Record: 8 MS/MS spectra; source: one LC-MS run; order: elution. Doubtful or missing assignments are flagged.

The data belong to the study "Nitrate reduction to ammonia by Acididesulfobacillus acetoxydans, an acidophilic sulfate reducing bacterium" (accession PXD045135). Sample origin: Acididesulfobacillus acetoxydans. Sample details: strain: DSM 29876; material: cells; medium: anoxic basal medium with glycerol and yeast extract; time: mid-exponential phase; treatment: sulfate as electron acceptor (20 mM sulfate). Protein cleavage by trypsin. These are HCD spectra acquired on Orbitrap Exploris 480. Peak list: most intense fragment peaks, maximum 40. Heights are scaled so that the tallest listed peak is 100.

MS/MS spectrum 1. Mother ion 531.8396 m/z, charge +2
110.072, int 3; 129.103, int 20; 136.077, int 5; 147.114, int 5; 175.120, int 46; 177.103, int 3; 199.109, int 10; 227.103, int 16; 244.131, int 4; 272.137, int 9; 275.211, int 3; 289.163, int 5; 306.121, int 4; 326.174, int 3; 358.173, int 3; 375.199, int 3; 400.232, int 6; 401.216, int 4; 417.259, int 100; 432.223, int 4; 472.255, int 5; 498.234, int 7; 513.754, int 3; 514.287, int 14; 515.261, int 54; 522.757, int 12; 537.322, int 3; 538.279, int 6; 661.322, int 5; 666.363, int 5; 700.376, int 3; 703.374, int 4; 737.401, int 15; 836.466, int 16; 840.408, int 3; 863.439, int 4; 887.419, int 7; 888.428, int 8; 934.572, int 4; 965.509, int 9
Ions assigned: -
Candidate sequences: none found

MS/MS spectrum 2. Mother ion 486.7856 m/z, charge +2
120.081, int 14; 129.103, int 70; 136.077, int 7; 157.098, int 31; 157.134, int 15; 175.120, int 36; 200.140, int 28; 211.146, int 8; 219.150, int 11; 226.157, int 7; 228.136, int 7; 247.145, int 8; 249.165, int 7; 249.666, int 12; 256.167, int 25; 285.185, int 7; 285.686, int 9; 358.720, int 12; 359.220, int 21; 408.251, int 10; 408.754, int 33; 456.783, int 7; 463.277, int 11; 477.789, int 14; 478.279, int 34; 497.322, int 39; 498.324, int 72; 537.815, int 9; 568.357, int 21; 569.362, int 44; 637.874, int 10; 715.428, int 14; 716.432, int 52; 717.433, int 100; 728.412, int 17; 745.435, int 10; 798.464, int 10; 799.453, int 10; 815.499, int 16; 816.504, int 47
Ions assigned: -
Candidate sequences: none found

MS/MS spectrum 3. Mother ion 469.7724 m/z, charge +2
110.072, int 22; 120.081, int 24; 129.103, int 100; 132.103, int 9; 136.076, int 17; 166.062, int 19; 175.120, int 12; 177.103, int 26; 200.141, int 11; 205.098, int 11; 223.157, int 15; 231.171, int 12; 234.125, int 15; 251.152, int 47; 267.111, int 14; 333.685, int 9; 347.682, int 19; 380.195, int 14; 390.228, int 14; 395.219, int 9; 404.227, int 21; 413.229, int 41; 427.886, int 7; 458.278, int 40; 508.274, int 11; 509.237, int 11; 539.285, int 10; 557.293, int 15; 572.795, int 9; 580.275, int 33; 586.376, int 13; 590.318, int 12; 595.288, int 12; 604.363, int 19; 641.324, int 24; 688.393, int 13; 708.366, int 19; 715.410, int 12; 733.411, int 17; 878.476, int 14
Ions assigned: -
Candidate sequences: unidentified

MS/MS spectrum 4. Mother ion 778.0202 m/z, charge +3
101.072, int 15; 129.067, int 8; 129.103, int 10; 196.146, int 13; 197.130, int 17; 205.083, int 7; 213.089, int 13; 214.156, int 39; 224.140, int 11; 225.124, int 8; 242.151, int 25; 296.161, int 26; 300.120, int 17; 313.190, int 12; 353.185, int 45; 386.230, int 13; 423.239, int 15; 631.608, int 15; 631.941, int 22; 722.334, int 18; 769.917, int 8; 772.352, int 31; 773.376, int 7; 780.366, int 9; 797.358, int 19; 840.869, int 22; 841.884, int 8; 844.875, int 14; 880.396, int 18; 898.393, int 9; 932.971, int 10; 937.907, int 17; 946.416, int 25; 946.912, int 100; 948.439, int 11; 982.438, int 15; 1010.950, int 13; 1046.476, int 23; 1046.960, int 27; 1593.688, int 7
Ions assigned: -
Candidate sequences: none found

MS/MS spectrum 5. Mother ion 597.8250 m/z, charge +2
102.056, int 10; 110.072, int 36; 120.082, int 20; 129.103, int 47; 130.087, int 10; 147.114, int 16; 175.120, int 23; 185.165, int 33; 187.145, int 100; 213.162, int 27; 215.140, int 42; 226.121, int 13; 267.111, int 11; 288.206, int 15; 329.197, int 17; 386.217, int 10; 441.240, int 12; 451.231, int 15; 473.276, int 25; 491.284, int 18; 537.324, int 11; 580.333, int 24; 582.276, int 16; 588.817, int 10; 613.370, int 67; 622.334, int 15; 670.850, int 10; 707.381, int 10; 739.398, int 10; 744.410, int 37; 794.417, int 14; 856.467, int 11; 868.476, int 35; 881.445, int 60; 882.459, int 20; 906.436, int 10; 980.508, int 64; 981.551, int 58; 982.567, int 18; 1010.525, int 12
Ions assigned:
mz,ion
147.114,y1
473.276,y4
707.381,y6
794.417,y7
881.445,y8
980.508,y9
215.140,b2
129.103,y1-H2O
130.087,y1-NH3
187.145,a2
588.817,precursor-H2O²⁺
120.082,imm. F
Candidate sequences:
#1 TIVSSFSPQTK, probability 0.98

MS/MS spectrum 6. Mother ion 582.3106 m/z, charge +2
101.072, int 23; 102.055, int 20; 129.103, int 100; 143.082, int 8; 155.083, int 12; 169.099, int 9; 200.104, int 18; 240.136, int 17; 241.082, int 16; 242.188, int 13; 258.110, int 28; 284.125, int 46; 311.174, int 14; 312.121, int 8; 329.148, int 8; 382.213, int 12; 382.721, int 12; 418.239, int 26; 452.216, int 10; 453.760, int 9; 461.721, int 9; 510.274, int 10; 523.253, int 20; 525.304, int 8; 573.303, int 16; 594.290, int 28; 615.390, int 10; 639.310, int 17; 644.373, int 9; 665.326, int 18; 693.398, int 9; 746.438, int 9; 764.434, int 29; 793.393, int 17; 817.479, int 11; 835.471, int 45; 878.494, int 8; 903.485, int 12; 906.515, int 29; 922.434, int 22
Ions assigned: -
Candidate sequences: unassigned

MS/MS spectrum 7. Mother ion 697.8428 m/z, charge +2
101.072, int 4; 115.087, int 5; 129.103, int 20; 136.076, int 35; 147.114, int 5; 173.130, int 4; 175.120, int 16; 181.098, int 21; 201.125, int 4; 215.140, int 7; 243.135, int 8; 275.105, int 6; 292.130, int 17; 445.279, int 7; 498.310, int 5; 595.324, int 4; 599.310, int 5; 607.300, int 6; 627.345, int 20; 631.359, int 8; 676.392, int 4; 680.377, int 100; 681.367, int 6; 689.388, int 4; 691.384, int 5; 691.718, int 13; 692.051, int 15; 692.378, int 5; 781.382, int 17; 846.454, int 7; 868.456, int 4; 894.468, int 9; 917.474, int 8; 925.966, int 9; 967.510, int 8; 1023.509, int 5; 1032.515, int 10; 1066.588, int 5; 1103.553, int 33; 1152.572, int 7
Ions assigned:
mz,ion
147.114,y1
445.279,y4
631.359,y5
846.454,y7
1032.515,y9
1103.553,y10
292.130,b2
129.103,y1-H2O
607.300,y11-H2O²⁺
275.105,b2-NH3
101.072,imm. Q
136.076,imm. Y
Candidate sequences:
#1 YQADASQWGLQK, probability 0.99
Likely interfering peptide: IEEELGESAVYR, charge 2, m/z 697.84; its peaks: y1 175.120, b2 243.135, y5 595.324, y7 781.382, y8 894.468, y9 1023.509

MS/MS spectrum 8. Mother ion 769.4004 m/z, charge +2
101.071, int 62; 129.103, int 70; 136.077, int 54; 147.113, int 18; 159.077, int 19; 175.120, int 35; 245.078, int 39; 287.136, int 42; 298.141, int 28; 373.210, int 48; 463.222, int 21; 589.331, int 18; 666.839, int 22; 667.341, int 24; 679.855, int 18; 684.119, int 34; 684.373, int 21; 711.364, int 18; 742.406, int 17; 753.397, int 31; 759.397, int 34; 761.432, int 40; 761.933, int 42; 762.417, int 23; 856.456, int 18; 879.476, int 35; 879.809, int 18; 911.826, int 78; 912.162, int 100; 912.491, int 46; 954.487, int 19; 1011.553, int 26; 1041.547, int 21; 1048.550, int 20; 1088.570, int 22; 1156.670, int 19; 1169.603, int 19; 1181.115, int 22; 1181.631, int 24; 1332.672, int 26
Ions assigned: -
Candidate sequences: not identified